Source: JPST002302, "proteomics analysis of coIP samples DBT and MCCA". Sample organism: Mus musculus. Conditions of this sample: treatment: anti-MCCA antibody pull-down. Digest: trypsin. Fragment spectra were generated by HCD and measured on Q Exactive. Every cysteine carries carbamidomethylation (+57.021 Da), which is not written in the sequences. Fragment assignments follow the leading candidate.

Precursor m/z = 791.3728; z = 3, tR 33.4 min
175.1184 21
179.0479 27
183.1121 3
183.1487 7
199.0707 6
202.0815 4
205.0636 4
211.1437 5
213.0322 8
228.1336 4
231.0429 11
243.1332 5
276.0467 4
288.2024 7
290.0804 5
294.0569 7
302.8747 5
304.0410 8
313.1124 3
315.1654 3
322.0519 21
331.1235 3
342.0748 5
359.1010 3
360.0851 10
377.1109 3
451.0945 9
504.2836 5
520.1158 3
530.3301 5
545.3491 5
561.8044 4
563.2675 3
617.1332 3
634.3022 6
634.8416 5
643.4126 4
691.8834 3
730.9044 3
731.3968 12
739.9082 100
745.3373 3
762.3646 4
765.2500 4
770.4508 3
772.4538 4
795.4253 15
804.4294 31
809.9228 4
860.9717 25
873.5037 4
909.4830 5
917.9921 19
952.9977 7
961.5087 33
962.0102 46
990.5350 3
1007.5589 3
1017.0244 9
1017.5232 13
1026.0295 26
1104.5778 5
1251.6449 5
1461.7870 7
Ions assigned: 175.1184 -> y1; 183.1487 -> int PL-CO; 202.0815 -> int SN; 211.1437 -> int PL; 228.1336 -> int NL; 243.1332 -> int LE; 290.0804 -> int CE; 313.1124 -> int ESN-H2O; 315.1654 -> int SNL; 331.1235 -> int ESN; 359.1010 -> int CES-H2O; 377.1109 -> int CES; 504.2836 -> y8 2+; 545.3491 -> y4; 634.8416 -> y10 2+; 730.9044 -> y12-H2O 2+; 731.3968 -> y12-NH3 2+; 739.9082 -> y12 2+; 770.4508 -> y6-NH3; 795.4253 -> y13-H2O 2+; 804.4294 -> y13 2+; 860.9717 -> y14 2+; 909.4830 -> y15-NH3 2+; 917.9921 -> y15 2+; 952.9977 -> y16-NH3 2+; 961.5087 -> y16 2+; 962.0102 -> y16 2+ M+1; 990.5350 -> y8-NH3; 1007.5589 -> y8; 1017.0244 -> y17-H2O 2+; 1017.5232 -> y17-NH3 2+; 1026.0295 -> y17 2+; 1104.5778 -> y9-NH3; 1251.6449 -> y10-NH3; 1461.7870 -> y12-NH3
Leading candidate: CCESNLEPLFNGYIETLRR via the M+1 peak
Confidence in the match: about even
Measured neutral mass: 2371.097 Da (M+1 peak)